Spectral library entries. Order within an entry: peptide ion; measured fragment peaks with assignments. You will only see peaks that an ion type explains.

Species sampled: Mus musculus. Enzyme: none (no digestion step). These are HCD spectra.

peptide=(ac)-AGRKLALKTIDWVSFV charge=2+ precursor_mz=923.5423
120.082 -> 100 = imm(F); 159.092 -> 41 = imm(W); 265.156 -> 14 = y2; 568.359 -> 14 = b5; 605.372 -> 13 = b11++;
698.412 -> 34 = b12++; 747.946 -> 68 = b13++; 752.481 -> 25 = b7; 791.463 -> 27 = b14++; 864.997 -> 26 = b15++;
880.576 -> 20 = b8; 1209.738 -> 23 = b11
Confidence in the match: 0.98

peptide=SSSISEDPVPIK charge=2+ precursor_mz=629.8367
102.056 -> 21 = imm(E); 129.103 -> 63 = y1-H2O; 147.077 -> 31 = a2; 147.113 -> 19 = y1; 157.061 -> 14 = b2-H2O;
175.072 -> 22 = b2; 244.094 -> 67 = b3-H2O; 262.104 -> 17 = b3; 357.178 -> 21 = b4-H2O; 357.251 -> 91 = y3;
553.373 -> 45 = y5; 797.443 -> 17 = y7; 884.475 -> 100 = y8; 997.559 -> 17 = y9; 1084.593 -> 14 = y10
Confidence in the match: 0.99